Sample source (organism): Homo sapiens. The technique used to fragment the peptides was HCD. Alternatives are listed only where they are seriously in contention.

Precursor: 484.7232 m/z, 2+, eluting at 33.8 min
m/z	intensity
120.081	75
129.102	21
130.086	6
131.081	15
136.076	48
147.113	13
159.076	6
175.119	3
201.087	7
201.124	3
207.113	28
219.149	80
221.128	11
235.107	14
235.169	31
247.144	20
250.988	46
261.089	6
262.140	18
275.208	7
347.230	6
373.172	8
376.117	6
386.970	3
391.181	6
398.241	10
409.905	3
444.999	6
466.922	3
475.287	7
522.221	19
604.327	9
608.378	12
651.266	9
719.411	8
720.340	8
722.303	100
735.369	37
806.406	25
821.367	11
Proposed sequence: FVAEMEDK
Probability: 0.99
PTMs: none
Explained intensity: 54%
Neutral mass: 967.432 Da
Residues whose order the peaks leave open: none
Fragment matches: 120.081 [imm. F]; 129.102 [y1-18]; 130.086 [y1-17]; 147.113 [y1]; 201.087 [internal AE]; 219.149 [a2]; 247.144 [b2]; 261.089 [internal EM]; 262.140 [y2]; 373.172 [y3-18]; 376.117 [internal MED]; 391.181 [y3]; 522.221 [y4]; 651.266 [y5]; 722.303 [y6]; 821.367 [y7]